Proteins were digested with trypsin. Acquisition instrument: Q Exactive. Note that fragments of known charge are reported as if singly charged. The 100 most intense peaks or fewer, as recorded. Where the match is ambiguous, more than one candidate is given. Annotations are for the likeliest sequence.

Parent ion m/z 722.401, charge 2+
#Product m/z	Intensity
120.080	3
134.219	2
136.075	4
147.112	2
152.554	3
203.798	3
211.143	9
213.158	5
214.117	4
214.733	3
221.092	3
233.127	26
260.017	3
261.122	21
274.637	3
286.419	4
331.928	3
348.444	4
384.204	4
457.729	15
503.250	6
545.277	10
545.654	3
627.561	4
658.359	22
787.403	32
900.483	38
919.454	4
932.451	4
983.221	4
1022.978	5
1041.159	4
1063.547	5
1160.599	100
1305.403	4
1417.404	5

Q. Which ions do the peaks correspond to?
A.
y5: 545.277
y6: 658.359
y7: 787.403
y8: 900.483
y9: 1063.547
y10: 1160.599
int IP: 211.143
int PY-CO: 233.127
int PY: 261.122
int PYIE: 503.250
imm. Y: 136.075

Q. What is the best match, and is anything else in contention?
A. LGIPYIELNAQGR
Chance of being right: 0.99

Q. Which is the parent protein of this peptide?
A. EMB2765 (AXX17_At2g35650, A0A178VV92), residues 1187 to 1199; it is shared, with other genes numbering 4.

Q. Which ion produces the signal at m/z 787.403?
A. The identity of the m/z 787.403 peak is y7: the last 7 residues (ELNAQGR), charge 1+.

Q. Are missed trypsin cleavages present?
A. No, none.

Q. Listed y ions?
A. y5, y6, y7, y8, y9 and y10.